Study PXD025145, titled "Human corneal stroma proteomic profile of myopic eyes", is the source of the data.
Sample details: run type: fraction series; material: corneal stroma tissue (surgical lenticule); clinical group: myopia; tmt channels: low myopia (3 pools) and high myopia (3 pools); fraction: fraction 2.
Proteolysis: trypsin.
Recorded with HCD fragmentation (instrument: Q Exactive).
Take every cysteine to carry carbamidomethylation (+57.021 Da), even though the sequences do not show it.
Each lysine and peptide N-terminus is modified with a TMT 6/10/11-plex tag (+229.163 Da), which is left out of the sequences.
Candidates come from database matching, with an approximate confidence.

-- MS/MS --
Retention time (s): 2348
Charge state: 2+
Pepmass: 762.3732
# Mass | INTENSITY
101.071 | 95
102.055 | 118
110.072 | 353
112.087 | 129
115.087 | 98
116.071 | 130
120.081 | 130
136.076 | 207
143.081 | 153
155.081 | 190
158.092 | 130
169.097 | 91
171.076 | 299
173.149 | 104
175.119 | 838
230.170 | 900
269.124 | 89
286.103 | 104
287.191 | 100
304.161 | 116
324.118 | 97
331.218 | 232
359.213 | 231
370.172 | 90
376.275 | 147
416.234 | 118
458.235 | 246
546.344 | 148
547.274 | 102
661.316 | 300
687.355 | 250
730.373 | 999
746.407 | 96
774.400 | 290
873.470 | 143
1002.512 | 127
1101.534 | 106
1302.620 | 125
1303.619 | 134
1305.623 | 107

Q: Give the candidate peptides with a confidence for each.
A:
#1 EGMNIVEAM(ox)ER: 99%

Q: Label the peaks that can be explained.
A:
102.055: imm. E
112.087: imm. R-NH3
158.092: y1-NH3+
175.119: y1+
230.170: whole tag
304.161: y2+
331.218: a1+
359.213: b1+
416.234: b2+
458.235: y4-CH4SO+
547.274: b3+
661.316: b4+
730.373: precursor-CH4SO++
746.407: a5+
774.400: b5+
873.470: b6+
1002.512: b7+
1101.534: y10-CH4SO+

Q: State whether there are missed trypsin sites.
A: No.

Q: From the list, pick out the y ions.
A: y1 and y2.

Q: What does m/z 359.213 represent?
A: Peak m/z 359.213 -> b1+: the first residue (E), charge 1+.

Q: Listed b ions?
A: b1, b2, b3, b4, b5, b6 and b7.